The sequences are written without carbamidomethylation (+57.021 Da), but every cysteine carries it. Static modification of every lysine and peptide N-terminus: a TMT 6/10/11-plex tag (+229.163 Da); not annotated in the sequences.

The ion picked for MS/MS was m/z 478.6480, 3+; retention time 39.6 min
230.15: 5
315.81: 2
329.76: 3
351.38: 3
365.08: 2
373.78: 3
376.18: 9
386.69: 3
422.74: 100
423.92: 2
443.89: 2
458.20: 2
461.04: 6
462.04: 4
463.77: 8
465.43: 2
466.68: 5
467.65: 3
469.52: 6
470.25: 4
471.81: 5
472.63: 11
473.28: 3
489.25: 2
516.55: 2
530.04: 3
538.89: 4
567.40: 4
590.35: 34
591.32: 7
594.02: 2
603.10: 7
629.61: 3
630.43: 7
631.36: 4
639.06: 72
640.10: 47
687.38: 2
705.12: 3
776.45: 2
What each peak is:
376.18: y1
422.74: b4(2+)
472.63: precursor-H2O(3+)
489.25: y2
567.40: y6(2+)
590.35: y3
591.32: y3 13C
630.43: a2
776.45: y5
Call: AKADTLK, secure
Chemical formula: C56[13C]12H119N12[15N]3O17
Calculated monoisotopic mass: 1432.9222 Da
Precursor mass error: -0.0 ppm
Share of listed intensity explained: 44%
Cleavages seen: 5 of 6
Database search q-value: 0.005
Taxon: Homo sapiens
Observed mass: 1432.922 Da
Order not shown by the fragments: A3-D4

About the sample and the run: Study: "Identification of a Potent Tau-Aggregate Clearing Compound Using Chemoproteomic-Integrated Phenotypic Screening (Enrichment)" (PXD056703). Species of origin: Homo sapiens. Experimental condition: strain: SH-SY5Y; material: cell lysate; extract: streptavidin enrichment of probe-labelled proteins. Protease used: trypsin. Peptides were fragmented with CID and the spectra were recorded on Orbitrap Fusion Lumos. MS2 resolution: low (0.5 m/z tolerance).